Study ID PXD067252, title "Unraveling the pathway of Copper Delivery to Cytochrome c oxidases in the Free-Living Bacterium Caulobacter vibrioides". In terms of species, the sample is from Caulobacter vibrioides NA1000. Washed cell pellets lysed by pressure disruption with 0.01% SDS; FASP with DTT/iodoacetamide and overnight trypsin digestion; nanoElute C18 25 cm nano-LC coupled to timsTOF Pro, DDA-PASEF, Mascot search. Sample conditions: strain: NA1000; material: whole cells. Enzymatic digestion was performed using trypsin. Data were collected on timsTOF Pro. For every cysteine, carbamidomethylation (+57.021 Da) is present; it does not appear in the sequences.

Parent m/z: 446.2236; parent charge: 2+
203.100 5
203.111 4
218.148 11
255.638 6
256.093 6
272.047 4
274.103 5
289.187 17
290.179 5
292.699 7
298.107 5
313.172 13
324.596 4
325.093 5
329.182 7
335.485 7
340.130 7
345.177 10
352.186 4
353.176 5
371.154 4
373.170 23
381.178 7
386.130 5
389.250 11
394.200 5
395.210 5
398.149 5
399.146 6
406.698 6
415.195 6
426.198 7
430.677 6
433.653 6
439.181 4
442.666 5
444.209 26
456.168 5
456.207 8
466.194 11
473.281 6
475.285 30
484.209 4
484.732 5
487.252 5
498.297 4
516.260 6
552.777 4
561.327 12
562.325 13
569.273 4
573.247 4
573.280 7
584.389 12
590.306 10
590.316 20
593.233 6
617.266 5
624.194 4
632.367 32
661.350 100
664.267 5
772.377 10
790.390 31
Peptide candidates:
1. TEADSVAAK (99%)
Modifications: none
Molecular formula: C36H62N10O16
From protein: N-succinylglutamate 5-semialdehyde dehydrogenase 1 (astD1, Q9AAL5)
Residues: 85-93
Species: Caulobacter vibrioides
Neutral mass: 890.433 Da
Peptide ends: one end was not made by the enzyme
Residues the ladder does not order: S5-V6, A8-K9
Ion assignments:
203.100 5 a2
203.111 4 ?
218.148 11 y2
255.638 6 ?
256.093 6 internal-ADS-18
272.047 4 ?
274.103 5 internal-ADS
289.187 17 y3
290.179 5 ?
292.699 7 ?
298.107 5 ?
313.172 13 ?
324.596 4 ?
325.093 5 ?
329.182 7 internal-SVAA
335.485 7 ?
340.130 7 ?
345.177 10 ?
352.186 4 ?
353.176 5 ?
371.154 4 ?
373.170 23 internal-ADSV
381.178 7 ?
386.130 5 ?
389.250 11 ?
394.200 5 ?
395.210 5 ?
398.149 5 ?
399.146 6 b4-18
406.698 6 ?
415.195 6 ?
426.198 7 ?
430.677 6 ?
433.653 6 ?
439.181 4 ?
442.666 5 ?
444.209 26 ?
456.168 5 ?
456.207 8 ?
466.194 11 ?
473.281 6 ?
475.285 30 y5
484.209 4 ?
484.732 5 ?
487.252 5 ?
498.297 4 ?
516.260 6 ?
552.777 4 ?
561.327 12 ?
562.325 13 ?
569.273 4 ?
573.247 4 ?
573.280 7 y6-17
584.389 12 ?
590.306 10 ?
590.316 20 y6
593.233 6 ?
617.266 5 ?
624.194 4 ?
632.367 32 ?
661.350 100 y7
664.267 5 ?
772.377 10 y8-18
790.390 31 y8